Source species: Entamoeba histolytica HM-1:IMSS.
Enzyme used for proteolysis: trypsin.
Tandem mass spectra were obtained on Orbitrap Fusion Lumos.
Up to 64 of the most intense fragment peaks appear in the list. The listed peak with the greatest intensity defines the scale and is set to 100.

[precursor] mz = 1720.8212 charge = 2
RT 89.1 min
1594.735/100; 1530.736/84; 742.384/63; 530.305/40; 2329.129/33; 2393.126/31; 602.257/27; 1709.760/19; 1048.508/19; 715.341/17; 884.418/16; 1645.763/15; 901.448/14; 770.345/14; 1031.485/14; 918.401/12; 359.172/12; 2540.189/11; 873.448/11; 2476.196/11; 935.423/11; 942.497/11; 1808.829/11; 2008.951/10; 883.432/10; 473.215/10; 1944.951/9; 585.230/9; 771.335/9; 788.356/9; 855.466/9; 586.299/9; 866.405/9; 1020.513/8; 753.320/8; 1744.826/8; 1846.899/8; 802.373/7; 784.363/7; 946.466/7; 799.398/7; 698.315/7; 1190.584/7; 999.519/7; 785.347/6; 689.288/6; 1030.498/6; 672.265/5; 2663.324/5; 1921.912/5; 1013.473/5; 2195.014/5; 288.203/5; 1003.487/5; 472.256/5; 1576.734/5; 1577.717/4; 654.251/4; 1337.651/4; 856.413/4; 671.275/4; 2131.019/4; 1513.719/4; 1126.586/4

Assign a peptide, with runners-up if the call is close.
1. LPFNNESVFPTWSIVDPC[+57.0215]FTM[+15.9949]SLPDNQIR | 99%

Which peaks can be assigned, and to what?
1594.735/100 [y13]; 1530.736/84 [y13-CH4SO]; 742.384/63 [y6]; 530.305/40 [y4]; 2329.129/33 [y20-CH4SO]; 2393.126/31 [y20]; 602.257/27 [internal PFNNE]; 1709.760/19 [y14]; 1048.508/19 [b9]; 715.341/17 [b6]; 884.418/16 [b8-NH3]; 1645.763/15 [y14-CH4SO]; 901.448/14 [b8]; 770.345/14 [n/a]; 1031.485/14 [b9-NH3]; 918.401/12 [n/a]; 359.172/12 [internal PFN]; 2540.189/11 [y21]; 873.448/11 [a8]; 2476.196/11 [y21-CH4SO]; 935.423/11 [n/a]; 942.497/11 [y8]; 1808.829/11 [y15]; 2008.951/10 [y17]; 883.432/10 [b8-H2O]; 473.215/10 [internal PFNN]; 1944.951/9 [y17-CH4SO]; 585.230/9 [n/a]; 771.335/9 [n/a]; 788.356/9 [n/a]; 855.466/9 [y7]; 586.299/9 [b5]; 866.405/9 [n/a]; 1020.513/8 [a9]; 753.320/8 [n/a]; 1744.826/8 [y15-CH4SO]; 1846.899/8 [b16]; 802.373/7 [b7]; 784.363/7 [b7-H2O]; 946.466/7 [n/a]; 799.398/7 [n/a]; 698.315/7 [b6-NH3]; 1190.584/7 [y10]; 999.519/7 [n/a]; 785.347/6 [b7-NH3]; 689.288/6 [internal PFNNES]; 1030.498/6 [b9-H2O]; 672.265/5 [n/a]; 2663.324/5 [n/a]; 1921.912/5 [y16]; 1013.473/5 [n/a]; 2195.014/5 [y18]; 288.203/5 [y2]; 1003.487/5 [n/a]; 472.256/5 [b4]; 1576.734/5 [y13-H2O]; 1577.717/4 [y13-NH3]; 654.251/4 [n/a]; 1337.651/4 [y11]; 856.413/4 [n/a]; 671.275/4 [n/a]; 2131.019/4 [y18-CH4SO]; 1513.719/4 [n/a]; 1126.586/4 [y10-CH4SO]